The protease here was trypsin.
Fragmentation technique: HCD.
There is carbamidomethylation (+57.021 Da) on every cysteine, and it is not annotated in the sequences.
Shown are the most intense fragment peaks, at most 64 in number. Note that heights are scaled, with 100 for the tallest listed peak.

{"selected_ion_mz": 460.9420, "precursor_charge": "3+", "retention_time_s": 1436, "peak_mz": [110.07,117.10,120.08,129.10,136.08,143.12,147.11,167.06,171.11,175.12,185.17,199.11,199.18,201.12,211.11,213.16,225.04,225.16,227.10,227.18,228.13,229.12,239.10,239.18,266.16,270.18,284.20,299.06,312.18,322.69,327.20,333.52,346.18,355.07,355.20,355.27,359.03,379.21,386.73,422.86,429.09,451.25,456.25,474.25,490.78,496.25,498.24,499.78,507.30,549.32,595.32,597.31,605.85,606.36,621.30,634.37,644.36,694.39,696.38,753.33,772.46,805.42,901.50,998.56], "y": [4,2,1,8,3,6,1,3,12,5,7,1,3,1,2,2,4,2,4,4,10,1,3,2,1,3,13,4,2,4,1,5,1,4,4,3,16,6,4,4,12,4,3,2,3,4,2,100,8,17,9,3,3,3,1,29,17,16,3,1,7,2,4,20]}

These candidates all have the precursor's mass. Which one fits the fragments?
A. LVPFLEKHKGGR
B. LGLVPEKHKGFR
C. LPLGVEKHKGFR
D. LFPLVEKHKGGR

Which one? B, LGLVPEKHKGFR. In terms of matched b and y ions, the counts are 3 for A, 16 for B, 10 for C and 2 for D.

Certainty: firm
Ion assignments: 499.78 y8++, 634.37 y11++, 998.56 y8+, 549.32 y9++, 644.36 y5+, 284.20 b3+, 171.11 b2+, 507.30 y4+, 185.17 LV-CO internal, 772.46 y6+, 379.21 y3+, 143.12 a2+, 175.12 y1+, 386.73 y6++, 110.07 imm(H), 227.10 PE internal, 322.69 y5++, 901.50 y7+, 451.25 y7++, 355.20 PEK internal, 490.78 y8-H2O++, 270.18 GLV internal, 606.36 y10++ isotope, 605.85 y10++, 213.16 LV internal, 120.08 imm(F), 199.11 PE-CO internal, 266.16 KH internal